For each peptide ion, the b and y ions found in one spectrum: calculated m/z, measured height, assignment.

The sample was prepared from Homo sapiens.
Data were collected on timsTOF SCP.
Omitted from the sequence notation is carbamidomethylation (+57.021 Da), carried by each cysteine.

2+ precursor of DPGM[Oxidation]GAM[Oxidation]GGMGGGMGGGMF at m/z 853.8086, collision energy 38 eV
```text
[411.170, 56] [y(4)]
[468.191, 75] [y(5)]
[474.165, 100] [b(5)]
[599.232, 68] [y(6)]
[656.253, 84] [y(7)]
[770.296, 60] [y(9)]
[994.343, 95] [b(11)]
```

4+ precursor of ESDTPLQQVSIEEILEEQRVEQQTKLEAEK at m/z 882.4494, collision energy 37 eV
```text
[332.109, 61] [b(3)]
[347.193, 34] [y(3)]
[433.157, 100] [b(4)]
[537.793, 65] [y(9) 2+]
[589.319, 50] [y(5)]
[771.352, 44] [b(7)]
[793.928, 64] [y(13) 2+]
[818.462, 36] [y(7)]
[858.450, 66] [y(14) 2+]
[922.971, 75] [y(15) 2+]
[979.513, 53] [y(16) 2+]
[998.479, 26] [b(9)]
[1162.584, 49] [b(20) 2+]
[1165.098, 54] [y(19) 2+]
[1265.156, 38] [y(21) 2+]
```

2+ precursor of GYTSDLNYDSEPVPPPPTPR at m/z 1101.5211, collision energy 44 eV
```text
[470.272, 100] [y(4)]
[567.325, 55] [y(5)]
[664.378, 82] [y(6)]
[751.326, 63] [b(7)]
[761.430, 68] [y(7)]
[957.552, 50] [y(9)]
[1245.491, 24] [b(11)]
[1288.653, 27] [y(12)]
[1451.717, 56] [y(13)]
```

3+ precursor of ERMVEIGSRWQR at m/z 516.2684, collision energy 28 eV
```text
[209.099, 17] [b(3) 2+]
[395.209, 2] [y(6) 2+]
[417.191, 15] [b(3)]
[451.751, 20] [y(7) 2+]
[489.257, 9] [y(3)]
[516.260, 100] [b(4)]
[516.273, 93] [y(8) 2+]
[565.807, 9] [y(9) 2+]
[631.327, 11] [y(10) 2+]
[645.302, 19] [b(5)]
[686.843, 13] [b(11) 2+]
[789.411, 13] [y(6)]
[815.408, 8] [b(7)]
```

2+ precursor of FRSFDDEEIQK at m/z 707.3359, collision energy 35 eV
```text
[275.171, 100] [y(2)]
[646.341, 41] [y(5)]
[653.304, 45] [b(5)]
[761.368, 91] [y(6)]
[768.331, 81] [b(6)]
[876.395, 58] [y(7)]
[897.374, 52] [b(7)]
[1026.416, 37] [b(8)]
```

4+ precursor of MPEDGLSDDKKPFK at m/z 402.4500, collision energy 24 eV
```text
[358.143, 48] [b(3)]
[381.729, 100] [y(6) 2+]
[391.234, 67] [y(3)]
[473.170, 77] [b(4)]
[482.759, 92] [y(8) 2+]
[519.329, 40] [y(4)]
[530.192, 84] [b(5)]
[567.811, 31] [y(10) 2+]
[643.276, 38] [b(6)]
[647.424, 88] [y(5)]
[689.846, 67] [y(12) 2+]
[762.451, 70] [y(6)]
[877.478, 37] [y(7)]
[964.510, 53] [y(8)]
```

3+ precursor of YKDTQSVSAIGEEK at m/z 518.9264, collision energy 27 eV
```text
[276.155, 55] [y(2)]
[288.155, 99] [y(5) 2+]
[318.653, 59] [b(5) 2+]
[367.190, 70] [y(7) 2+]
[405.198, 37] [y(3)]
[407.193, 48] [b(3)]
[411.703, 22] [b(7) 2+]
[455.219, 57] [b(8) 2+]
[462.219, 78] [y(4)]
[508.240, 42] [b(4)]
[547.280, 41] [b(10) 2+]
[574.793, 71] [y(11) 2+]
[575.304, 78] [y(5)]
[636.299, 71] [b(5)]
[646.341, 53] [y(6)]
[696.354, 79] [y(13) 2+]
[723.331, 91] [b(6)]
[733.373, 100] [y(7)]
[822.399, 35] [b(7)]
[832.441, 55] [y(8)]
[909.431, 21] [b(8)]
[919.473, 21] [y(9)]
[980.468, 42] [b(9)]
```

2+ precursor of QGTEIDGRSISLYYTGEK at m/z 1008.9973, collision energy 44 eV
```text
[333.177, 100] [y(3)]
[434.225, 44] [y(4)]
[597.288, 40] [y(5)]
[644.289, 75] [b(6)]
[960.467, 41] [y(8)]
[1057.527, 39] [b(10)]
```

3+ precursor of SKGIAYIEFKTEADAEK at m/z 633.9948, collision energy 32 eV
```text
[216.134, 23] [b(2)]
[273.156, 26] [b(3)]
[276.155, 18] [y(2)]
[347.193, 42] [y(3)]
[382.177, 26] [y(7) 2+]
[386.240, 29] [b(4)]
[431.737, 35] [b(8) 2+]
[446.225, 41] [y(8) 2+]
[457.277, 15] [b(5)]
[462.219, 11] [y(4)]
[519.759, 53] [y(9) 2+]
[533.257, 22] [y(5)]
[569.319, 32] [b(10) 2+]
[584.280, 37] [y(10) 2+]
[619.843, 26] [b(11) 2+]
[620.340, 40] [b(6)]
[640.822, 34] [y(11) 2+]
[662.299, 21] [y(6)]
[722.354, 36] [y(12) 2+]
[733.424, 20] [b(7)]
[757.872, 48] [y(13) 2+]
[763.347, 64] [y(7)]
[777.396, 34] [b(14) 2+]
[812.914, 25] [b(15) 2+]
[814.414, 29] [y(14) 2+]
[842.925, 100] [y(15) 2+]
[862.467, 31] [b(8)]
[891.442, 26] [y(8)]
[1009.535, 21] [b(9)]
[1038.510, 20] [y(9)]
[1167.553, 27] [y(10)]
```

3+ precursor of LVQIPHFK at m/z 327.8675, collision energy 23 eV
```text
[294.181, 100] [y(2)]
[431.240, 63] [y(3)]
[528.293, 59] [y(4)]
[641.377, 60] [y(5)]
[769.436, 46] [y(6)]
```

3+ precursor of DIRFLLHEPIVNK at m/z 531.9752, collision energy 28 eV
```text
[261.156, 76] [y(2)]
[360.224, 100] [y(3)]
[512.782, 77] [b(8) 2+]
[570.361, 85] [y(5)]
[617.851, 87] [b(10) 2+]
[645.372, 47] [b(5)]
[667.385, 66] [b(11) 2+]
[699.404, 86] [y(6)]
[758.456, 63] [b(6)]
[1024.557, 31] [b(8)]
```